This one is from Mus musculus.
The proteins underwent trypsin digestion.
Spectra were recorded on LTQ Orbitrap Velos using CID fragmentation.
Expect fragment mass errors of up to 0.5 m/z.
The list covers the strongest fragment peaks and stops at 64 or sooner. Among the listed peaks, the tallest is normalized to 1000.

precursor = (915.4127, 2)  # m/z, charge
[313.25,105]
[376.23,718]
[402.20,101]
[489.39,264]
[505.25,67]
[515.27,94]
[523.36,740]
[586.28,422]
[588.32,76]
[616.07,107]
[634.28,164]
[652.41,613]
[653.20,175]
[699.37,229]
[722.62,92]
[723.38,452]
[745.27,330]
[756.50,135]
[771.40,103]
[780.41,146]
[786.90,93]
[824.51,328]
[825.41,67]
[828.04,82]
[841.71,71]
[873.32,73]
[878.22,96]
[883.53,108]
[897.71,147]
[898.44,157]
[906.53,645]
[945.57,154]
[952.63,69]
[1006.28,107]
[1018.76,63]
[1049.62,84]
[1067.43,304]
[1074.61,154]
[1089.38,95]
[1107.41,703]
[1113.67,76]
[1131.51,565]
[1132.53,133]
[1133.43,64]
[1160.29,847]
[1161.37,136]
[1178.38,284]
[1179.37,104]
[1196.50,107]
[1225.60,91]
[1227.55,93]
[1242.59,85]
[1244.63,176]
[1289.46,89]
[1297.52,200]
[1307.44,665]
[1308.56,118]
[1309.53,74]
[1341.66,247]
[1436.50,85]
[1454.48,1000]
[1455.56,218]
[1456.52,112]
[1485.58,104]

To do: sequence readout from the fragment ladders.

The neutral mass calculated from the precursor m/z 915.4127 and charge 2+ is 1828.811 Da.

y series (read from the C-terminus; start 19.018, water plus a proton):
y1 376.23: +357.21 = K(+229.16)
y2 523.36: +147.13 = F
y3 652.41: +129.05 = E
y4 723.38: +70.97 = A
y5 824.51: +101.13 = T
y6 952.63: +128.12 = Q
y7 1067.43: +114.80 = D
y8 1196.50: +129.07 = E
y9 1297.52: +101.02 = T
What is left from the last y ion to MH+: 532.30 = an unassigned stretch

b ions in order from the N-terminus, measured from a proton (1.007):
b 634.28: +633.27 = an unassigned stretch
b 878.22: +243.94 = a mass that would fit D + E, or F + P, or L/I + M, or M(+15.99) + P
b 1006.28: +128.06 = Q
b 1107.41: +101.13 = T
b 1178.38: +70.97 = A
b 1307.44: +129.06 = E
b 1454.48: +147.04 = F
Remainder from the last b ion to MH+ minus water: 357.33 = K(+229.16)

From these steps alone: (532.30 Da)TEDQTAEFK[TMT6plex].

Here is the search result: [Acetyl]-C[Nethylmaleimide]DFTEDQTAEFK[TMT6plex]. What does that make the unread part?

532.30 Da is [Acetyl]-C[Nethylmaleimide]DF, whose residues add up to 532.163.
The peptide's calculated mass is 1828.803 Da.

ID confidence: 99%
Assigned peaks: 376.23 (y1+), 523.36 (y2+), 652.41 (y3+), 723.38 (y4+), 824.51 (y5+), 952.63 (y6+), 1067.43 (y7+), 1196.50 (y8+), 1297.52 (y9+), 780.41 (y11++), 634.28 (b4+), 878.22 (b6+), 1006.28 (b7+), 1107.41 (b8+), 1178.38 (b9+), 1307.44 (b10+), 1454.48 (b11+), 515.27 (b3-H2O+), 616.07 (b4-H2O+), 745.27 (b5-H2O+), 1089.38 (b8-H2O+), 1160.29 (b9-H2O+), 1289.46 (b10-H2O+), 1436.50 (b11-H2O+), 906.53 (parent-H2O++), 825.41 (y5+ M+1), 1179.37 (b9+ M+1), 1308.56 (b10+ M+1), 1455.56 (b11+ M+1)